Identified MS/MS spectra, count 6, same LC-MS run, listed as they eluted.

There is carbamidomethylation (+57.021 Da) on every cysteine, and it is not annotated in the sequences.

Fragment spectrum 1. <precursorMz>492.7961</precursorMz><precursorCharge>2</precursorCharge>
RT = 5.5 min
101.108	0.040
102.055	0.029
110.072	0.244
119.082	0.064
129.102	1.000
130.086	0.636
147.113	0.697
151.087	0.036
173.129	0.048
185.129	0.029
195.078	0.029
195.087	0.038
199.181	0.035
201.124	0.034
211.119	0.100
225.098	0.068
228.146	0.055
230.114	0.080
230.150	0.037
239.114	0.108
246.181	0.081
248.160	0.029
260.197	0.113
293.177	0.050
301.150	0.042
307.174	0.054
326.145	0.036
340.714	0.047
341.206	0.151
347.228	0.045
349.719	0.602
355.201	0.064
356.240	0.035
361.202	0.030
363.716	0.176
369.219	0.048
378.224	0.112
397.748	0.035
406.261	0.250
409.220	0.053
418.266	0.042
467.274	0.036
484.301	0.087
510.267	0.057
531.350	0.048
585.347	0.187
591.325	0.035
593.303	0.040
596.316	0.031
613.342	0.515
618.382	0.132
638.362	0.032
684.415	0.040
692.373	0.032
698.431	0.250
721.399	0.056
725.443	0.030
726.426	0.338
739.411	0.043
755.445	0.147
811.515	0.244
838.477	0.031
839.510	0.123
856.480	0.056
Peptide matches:
* KTHSLATVK (99%)
PTMs: none
Calculated monoisotopic mass: 983.5764 Da
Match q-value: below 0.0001
Protein: Hexokinase HKDC1 (Hkdc1, Q91W97)
Peak identities:
101.108	0.040 "a1"
102.055	0.029 "?"
110.072	0.244 "immonium H"
119.082	0.064 "?"
129.102	1.000 "y1-H2O"
130.086	0.636 "y1-NH3"
147.113	0.697 "y1"
151.087	0.036 "?"
173.129	0.048 "?"
185.129	0.029 "?"
195.078	0.029 "?"
195.087	0.038 "?"
199.181	0.035 "?"
201.124	0.034 "y4-NH3++"
211.119	0.100 "?"
225.098	0.068 "?"
228.146	0.055 "?"
230.114	0.080 "?"
230.150	0.037 "b2"
239.114	0.108 "?"
246.181	0.081 "y2"
248.160	0.029 "?"
260.197	0.113 "?"
293.177	0.050 "?"
301.150	0.042 "?"
307.174	0.054 "?"
326.145	0.036 "int. THS"
340.714	0.047 "?"
341.206	0.151 "?"
347.228	0.045 "y3"
349.719	0.602 "?"
355.201	0.064 "?"
356.240	0.035 "?"
361.202	0.030 "b7-H2O++"
363.716	0.176 "?"
369.219	0.048 "y7-H2O++"
378.224	0.112 "y7++"
397.748	0.035 "?"
406.261	0.250 "?"
409.220	0.053 "int. HSLA"
418.266	0.042 "y4"
467.274	0.036 "?"
484.301	0.087 "?"
510.267	0.057 "?"
531.350	0.048 "y5"
585.347	0.187 "?"
591.325	0.035 "?"
593.303	0.040 "?"
596.316	0.031 "?"
613.342	0.515 "?"
618.382	0.132 "y6"
638.362	0.032 "b6"
684.415	0.040 "?"
692.373	0.032 "?"
698.431	0.250 "?"
721.399	0.056 "b7-H2O"
725.443	0.030 "?"
726.426	0.338 "?"
739.411	0.043 "b7"
755.445	0.147 "y7"
811.515	0.244 "?"
838.477	0.031 "b8"
839.510	0.123 "?"
856.480	0.056 "?"
Another precursor seems to contribute: ARKQEIIK (2+), giving 228.146 (b2), 260.197 (y2), 356.240 (b3), 484.301 (b4), 613.342 (b5), 726.426 (b6), 839.510 (b7)

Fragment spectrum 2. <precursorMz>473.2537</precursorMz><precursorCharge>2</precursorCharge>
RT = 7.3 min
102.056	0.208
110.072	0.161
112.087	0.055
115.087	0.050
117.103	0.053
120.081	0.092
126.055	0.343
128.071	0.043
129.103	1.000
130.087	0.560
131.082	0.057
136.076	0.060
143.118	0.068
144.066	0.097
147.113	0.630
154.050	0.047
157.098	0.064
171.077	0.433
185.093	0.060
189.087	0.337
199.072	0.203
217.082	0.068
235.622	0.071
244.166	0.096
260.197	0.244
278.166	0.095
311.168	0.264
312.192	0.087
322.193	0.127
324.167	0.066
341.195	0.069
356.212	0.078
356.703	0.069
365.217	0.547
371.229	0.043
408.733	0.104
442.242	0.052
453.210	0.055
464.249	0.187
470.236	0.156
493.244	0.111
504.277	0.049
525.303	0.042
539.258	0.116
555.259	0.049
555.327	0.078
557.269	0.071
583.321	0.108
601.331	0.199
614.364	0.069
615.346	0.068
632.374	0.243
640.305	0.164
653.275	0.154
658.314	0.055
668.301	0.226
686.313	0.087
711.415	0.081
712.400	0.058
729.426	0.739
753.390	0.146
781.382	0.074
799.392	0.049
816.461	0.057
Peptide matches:
* ESPSRELK (99%)
PTMs: none
Calculated monoisotopic mass: 944.4927 Da
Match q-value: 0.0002
Protein: Beta-glucuronidase (Gusb, P12265)
Peak identities:
102.056	0.208 "a1"
110.072	0.161 "?"
112.087	0.055 "immonium R-NH3"
115.087	0.050 "?"
117.103	0.053 "?"
120.081	0.092 "?"
126.055	0.343 "?"
128.071	0.043 "?"
129.103	1.000 "y1-H2O"
130.087	0.560 "y1-NH3"
131.082	0.057 "?"
136.076	0.060 "?"
143.118	0.068 "?"
144.066	0.097 "?"
147.113	0.630 "y1"
154.050	0.047 "?"
157.098	0.064 "int. SP-CO"
171.077	0.433 "?"
185.093	0.060 "int. SP"
189.087	0.337 "a2"
199.072	0.203 "b2-H2O"
217.082	0.068 "b2"
235.622	0.071 "?"
244.166	0.096 "?"
260.197	0.244 "y2"
278.166	0.095 "?"
311.168	0.264 "?"
312.192	0.087 "?"
322.193	0.127 "?"
324.167	0.066 "?"
341.195	0.069 "int. PSR"
356.212	0.078 "y6-H2O++"
356.703	0.069 "y6-NH3++"
365.217	0.547 "y6++"
371.229	0.043 "y3-H2O"
408.733	0.104 "y7++"
442.242	0.052 "?"
453.210	0.055 "?"
464.249	0.187 "precursor-H2O++"
470.236	0.156 "int. PSRE"
493.244	0.111 "?"
504.277	0.049 "?"
525.303	0.042 "?"
539.258	0.116 "b5-H2O"
555.259	0.049 "?"
555.327	0.078 "?"
557.269	0.071 "b5"
583.321	0.108 "int. PSREL"
601.331	0.199 "?"
614.364	0.069 "y5-H2O"
615.346	0.068 "y5-NH3"
632.374	0.243 "y5"
640.305	0.164 "?"
653.275	0.154 "?"
658.314	0.055 "a6"
668.301	0.226 "b6-H2O"
686.313	0.087 "b6"
711.415	0.081 "y6-H2O"
712.400	0.058 "y6-NH3"
729.426	0.739 "y6"
753.390	0.146 "?"
781.382	0.074 "b7-H2O"
799.392	0.049 "b7"
816.461	0.057 "y7"

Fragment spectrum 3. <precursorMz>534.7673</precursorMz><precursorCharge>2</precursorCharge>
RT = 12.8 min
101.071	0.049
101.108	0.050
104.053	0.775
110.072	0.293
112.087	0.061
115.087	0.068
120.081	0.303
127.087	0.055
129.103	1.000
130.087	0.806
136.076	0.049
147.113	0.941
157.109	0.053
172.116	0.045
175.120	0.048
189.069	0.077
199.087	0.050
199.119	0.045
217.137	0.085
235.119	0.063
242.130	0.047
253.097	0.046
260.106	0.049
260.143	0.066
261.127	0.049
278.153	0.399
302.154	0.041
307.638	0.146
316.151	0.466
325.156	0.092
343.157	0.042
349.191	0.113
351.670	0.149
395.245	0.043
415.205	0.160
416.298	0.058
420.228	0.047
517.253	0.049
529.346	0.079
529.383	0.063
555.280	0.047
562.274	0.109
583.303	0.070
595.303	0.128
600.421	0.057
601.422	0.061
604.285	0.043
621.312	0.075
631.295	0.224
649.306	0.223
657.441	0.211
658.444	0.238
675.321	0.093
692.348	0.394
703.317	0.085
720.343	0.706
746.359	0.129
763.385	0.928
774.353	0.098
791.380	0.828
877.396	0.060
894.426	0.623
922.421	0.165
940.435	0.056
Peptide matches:
* RSGNFSAAMK (99%)
PTMs: none
Calculated monoisotopic mass: 1067.5182 Da
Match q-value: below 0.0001
Protein: Protein SON (Son, Q9QX47)
Peak identities:
101.071	0.049 "?"
101.108	0.050 "immonium K"
104.053	0.775 "immonium M"
110.072	0.293 "?"
112.087	0.061 "immonium R-NH3"
115.087	0.068 "?"
120.081	0.303 "immonium F"
127.087	0.055 "?"
129.103	1.000 "y1-H2O"
130.087	0.806 "y1-NH3"
136.076	0.049 "?"
147.113	0.941 "y1"
157.109	0.053 "?"
172.116	0.045 "?"
175.120	0.048 "?"
189.069	0.077 "?"
199.087	0.050 "?"
199.119	0.045 "?"
217.137	0.085 "?"
235.119	0.063 "?"
242.130	0.047 "?"
253.097	0.046 "?"
260.106	0.049 "?"
260.143	0.066 "y2-H2O"
261.127	0.049 "y2-NH3"
278.153	0.399 "y2"
302.154	0.041 "?"
307.638	0.146 "?"
316.151	0.466 "b6-H2O++"
325.156	0.092 "b6++"
343.157	0.042 "?"
349.191	0.113 "y3"
351.670	0.149 "b7-H2O++"
395.245	0.043 "?"
415.205	0.160 "b4"
416.298	0.058 "?"
420.228	0.047 "y4"
517.253	0.049 "?"
529.346	0.079 "?"
529.383	0.063 "?"
555.280	0.047 "?"
562.274	0.109 "b5"
583.303	0.070 "?"
595.303	0.128 "?"
600.421	0.057 "?"
601.422	0.061 "?"
604.285	0.043 "?"
621.312	0.075 "a6"
631.295	0.224 "b6-H2O"
649.306	0.223 "b6"
657.441	0.211 "?"
658.444	0.238 "?"
675.321	0.093 "?"
692.348	0.394 "a7"
703.317	0.085 "b7-NH3"
720.343	0.706 "b7"
746.359	0.129 "?"
763.385	0.928 "a8"
774.353	0.098 "b8-NH3"
791.380	0.828 "b8"
877.396	0.060 "?"
894.426	0.623 "a9"
922.421	0.165 "b9"
940.435	0.056 "?"

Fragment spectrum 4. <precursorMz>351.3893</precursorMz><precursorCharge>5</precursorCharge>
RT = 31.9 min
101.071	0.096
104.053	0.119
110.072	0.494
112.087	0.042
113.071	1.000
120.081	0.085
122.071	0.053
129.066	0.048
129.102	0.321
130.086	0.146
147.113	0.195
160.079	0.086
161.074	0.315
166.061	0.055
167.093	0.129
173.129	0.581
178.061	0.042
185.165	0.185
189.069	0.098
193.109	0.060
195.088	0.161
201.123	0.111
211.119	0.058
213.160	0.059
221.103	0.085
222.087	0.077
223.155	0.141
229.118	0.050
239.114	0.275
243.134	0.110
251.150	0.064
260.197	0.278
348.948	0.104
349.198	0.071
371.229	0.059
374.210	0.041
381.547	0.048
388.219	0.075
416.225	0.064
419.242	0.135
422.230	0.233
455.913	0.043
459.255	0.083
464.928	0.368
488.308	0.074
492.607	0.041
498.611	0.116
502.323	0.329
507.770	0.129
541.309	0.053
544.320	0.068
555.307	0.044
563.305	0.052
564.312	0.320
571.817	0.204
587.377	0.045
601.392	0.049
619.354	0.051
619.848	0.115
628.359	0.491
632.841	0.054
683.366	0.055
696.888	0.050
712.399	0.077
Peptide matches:
* AGMTHIVREVDRPGSK (99%)
PTMs: none
Calculated monoisotopic mass: 1751.9101 Da
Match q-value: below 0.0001
Protein: Large ribosomal subunit protein uL3 (Rpl3, P27659)
Peak identities:
101.071	0.096 "a2"
104.053	0.119 "immonium M"
110.072	0.494 "immonium H"
112.087	0.042 "immonium R-NH3"
113.071	1.000 "?"
120.081	0.085 "?"
122.071	0.053 "?"
129.066	0.048 "b2"
129.102	0.321 "y1-H2O"
130.086	0.146 "y1-NH3"
147.113	0.195 "y1"
160.079	0.086 "?"
161.074	0.315 "?"
166.061	0.055 "?"
167.093	0.129 "?"
173.129	0.581 "?"
178.061	0.042 "?"
185.165	0.185 "?"
189.069	0.098 "?"
193.109	0.060 "?"
195.088	0.161 "?"
201.123	0.111 "?"
211.119	0.058 "?"
213.160	0.059 "?"
221.103	0.085 "?"
222.087	0.077 "?"
223.155	0.141 "?"
229.118	0.050 "?"
239.114	0.275 "?"
243.134	0.110 "?"
251.150	0.064 "?"
260.197	0.278 "?"
348.948	0.104 "?"
349.198	0.071 "?"
371.229	0.059 "?"
374.210	0.041 "?"
381.547	0.048 "y10+++"
388.219	0.075 "y4"
416.225	0.064 "?"
419.242	0.135 "y11+++"
422.230	0.233 "?"
455.913	0.043 "?"
459.255	0.083 "?"
464.928	0.368 "y12+++"
488.308	0.074 "?"
492.607	0.041 "?"
498.611	0.116 "y13+++"
502.323	0.329 "?"
507.770	0.129 "?"
541.309	0.053 "?"
544.320	0.068 "y5"
555.307	0.044 "?"
563.305	0.052 "y10-NH3++"
564.312	0.320 "?"
571.817	0.204 "y10++"
587.377	0.045 "?"
601.392	0.049 "?"
619.354	0.051 "y11-H2O++"
619.848	0.115 "y11-NH3++"
628.359	0.491 "y11++"
632.841	0.054 "?"
683.366	0.055 "?"
696.888	0.050 "y12++"
712.399	0.077 "?"

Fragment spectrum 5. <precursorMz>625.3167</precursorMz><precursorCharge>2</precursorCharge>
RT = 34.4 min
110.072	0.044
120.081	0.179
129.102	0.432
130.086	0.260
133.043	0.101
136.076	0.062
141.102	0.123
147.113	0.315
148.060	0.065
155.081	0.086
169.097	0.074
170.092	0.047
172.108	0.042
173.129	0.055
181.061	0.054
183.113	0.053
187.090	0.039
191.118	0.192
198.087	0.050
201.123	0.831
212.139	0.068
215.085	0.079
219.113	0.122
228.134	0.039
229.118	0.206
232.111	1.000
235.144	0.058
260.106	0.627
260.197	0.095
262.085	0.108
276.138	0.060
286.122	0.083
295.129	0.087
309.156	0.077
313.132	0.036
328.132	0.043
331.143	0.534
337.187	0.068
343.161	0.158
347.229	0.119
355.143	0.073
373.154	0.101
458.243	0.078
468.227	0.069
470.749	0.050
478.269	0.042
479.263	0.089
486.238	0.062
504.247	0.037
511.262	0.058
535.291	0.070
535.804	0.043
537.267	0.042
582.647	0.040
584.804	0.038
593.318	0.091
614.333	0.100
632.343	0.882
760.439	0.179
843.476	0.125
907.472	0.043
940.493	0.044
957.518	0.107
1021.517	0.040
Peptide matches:
* DLNM(+15.99)KPGMSLK (99%)
PTMs: oxidation on M4
Calculated monoisotopic mass: 1248.6206 Da
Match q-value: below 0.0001
Protein: Galectin-2 (Lgals2, Q9CQW5)
Peak identities:
110.072	0.044 "?"
120.081	0.179 "?"
129.102	0.432 "y1-H2O"
130.086	0.260 "y1-NH3"
133.043	0.101 "?"
136.076	0.062 "?"
141.102	0.123 "?"
147.113	0.315 "y1"
148.060	0.065 "?"
155.081	0.086 "?"
169.097	0.074 "?"
170.092	0.047 "?"
172.108	0.042 "?"
173.129	0.055 "?"
181.061	0.054 "?"
183.113	0.053 "?"
187.090	0.039 "?"
191.118	0.192 "?"
198.087	0.050 "?"
201.123	0.831 "a2"
212.139	0.068 "?"
215.085	0.079 "?"
219.113	0.122 "?"
228.134	0.039 "?"
229.118	0.206 "b2"
232.111	1.000 "?"
235.144	0.058 "?"
260.106	0.627 "?"
260.197	0.095 "y2"
262.085	0.108 "?"
276.138	0.060 "?"
286.122	0.083 "int. PGM"
295.129	0.087 "?"
309.156	0.077 "?"
313.132	0.036 "?"
328.132	0.043 "?"
331.143	0.534 "?"
337.187	0.068 "?"
343.161	0.158 "b3"
347.229	0.119 "y3"
355.143	0.073 "?"
373.154	0.101 "int. PGMS"
458.243	0.078 "?"
468.227	0.069 "?"
470.749	0.050 "?"
478.269	0.042 "y4"
479.263	0.089 "y9-CH4SO++"
486.238	0.062 "int. PGMSL"
504.247	0.037 "?"
511.262	0.058 "y9++"
535.291	0.070 "y5"
535.804	0.043 "?"
537.267	0.042 "?"
582.647	0.040 "?"
584.804	0.038 "?"
593.318	0.091 "precursor-CH4SO++"
614.333	0.100 "y6-H2O"
632.343	0.882 "y6"
760.439	0.179 "y7"
843.476	0.125 "y8-CH4SO"
907.472	0.043 "y8"
940.493	0.044 "?"
957.518	0.107 "y9-CH4SO"
1021.517	0.040 "y9"

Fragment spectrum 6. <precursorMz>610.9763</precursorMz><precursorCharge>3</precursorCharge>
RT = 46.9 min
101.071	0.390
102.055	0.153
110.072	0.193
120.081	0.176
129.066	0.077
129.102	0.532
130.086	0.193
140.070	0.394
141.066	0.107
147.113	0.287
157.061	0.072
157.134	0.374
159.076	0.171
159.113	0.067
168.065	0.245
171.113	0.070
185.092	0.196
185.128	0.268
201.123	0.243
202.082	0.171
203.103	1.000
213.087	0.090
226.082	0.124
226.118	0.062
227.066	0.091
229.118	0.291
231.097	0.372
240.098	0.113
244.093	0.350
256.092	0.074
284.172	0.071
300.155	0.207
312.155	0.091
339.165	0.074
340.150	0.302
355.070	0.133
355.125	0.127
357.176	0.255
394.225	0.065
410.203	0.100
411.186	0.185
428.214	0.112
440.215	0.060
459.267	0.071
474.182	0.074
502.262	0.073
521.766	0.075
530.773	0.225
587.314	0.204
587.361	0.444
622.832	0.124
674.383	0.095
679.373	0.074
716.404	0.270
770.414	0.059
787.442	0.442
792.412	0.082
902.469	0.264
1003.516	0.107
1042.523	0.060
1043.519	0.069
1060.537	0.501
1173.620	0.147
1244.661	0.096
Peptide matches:
* TEQDLALGTDAEGQRVK (99%)
PTMs: none
Calculated monoisotopic mass: 1829.9119 Da
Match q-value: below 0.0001
Protein: Syntaxin-binding protein 3 (Stxbp3, Q60770)
Peak identities:
101.071	0.390 "immonium Q"
102.055	0.153 "immonium E"
110.072	0.193 "?"
120.081	0.176 "?"
129.066	0.077 "?"
129.102	0.532 "y1-H2O"
130.086	0.193 "y1-NH3"
140.070	0.394 "?"
141.066	0.107 "int. GT-H2O"
147.113	0.287 "y1"
157.061	0.072 "?"
157.134	0.374 "int. LA-CO"
159.076	0.171 "int. GT"
159.113	0.067 "?"
168.065	0.245 "?"
171.113	0.070 "int. LG"
185.092	0.196 "?"
185.128	0.268 "int. LA"
201.123	0.243 "int. DL-CO"
202.082	0.171 "?"
203.103	1.000 "a2"
213.087	0.090 "b2-H2O"
226.082	0.124 "?"
226.118	0.062 "?"
227.066	0.091 "?"
229.118	0.291 "int. DL"
231.097	0.372 "b2"
240.098	0.113 "?"
244.093	0.350 "int. QD"
256.092	0.074 "?"
284.172	0.071 "?"
300.155	0.207 "int. DLA"
312.155	0.091 "?"
339.165	0.074 "?"
340.150	0.302 "?"
355.070	0.133 "?"
355.125	0.127 "?"
357.176	0.255 "int. QDL"
394.225	0.065 "y7++"
410.203	0.100 "?"
411.186	0.185 "?"
428.214	0.112 "int. QDLA"
440.215	0.060 "?"
459.267	0.071 "?"
474.182	0.074 "b4"
502.262	0.073 "y9++"
521.766	0.075 "y10-H2O++"
530.773	0.225 "y10++"
587.314	0.204 "y11++"
587.361	0.444 "y5"
622.832	0.124 "y12++"
674.383	0.095 "?"
679.373	0.074 "y13++"
716.404	0.270 "y6"
770.414	0.059 "y7-NH3"
787.442	0.442 "y7"
792.412	0.082 "?"
902.469	0.264 "y8"
1003.516	0.107 "y9"
1042.523	0.060 "y10-H2O"
1043.519	0.069 "y10-NH3"
1060.537	0.501 "y10"
1173.620	0.147 "y11"
1244.661	0.096 "y12"

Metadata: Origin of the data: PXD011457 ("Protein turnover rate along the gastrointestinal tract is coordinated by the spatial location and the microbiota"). The biological source of the sample is Mus musculus. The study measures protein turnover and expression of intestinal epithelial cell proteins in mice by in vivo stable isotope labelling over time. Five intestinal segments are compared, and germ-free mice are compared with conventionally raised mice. Conditions of this sample: fraction: SAX fraction pH 11. Enzyme used for proteolysis: trypsin. Fragmentation = HCD.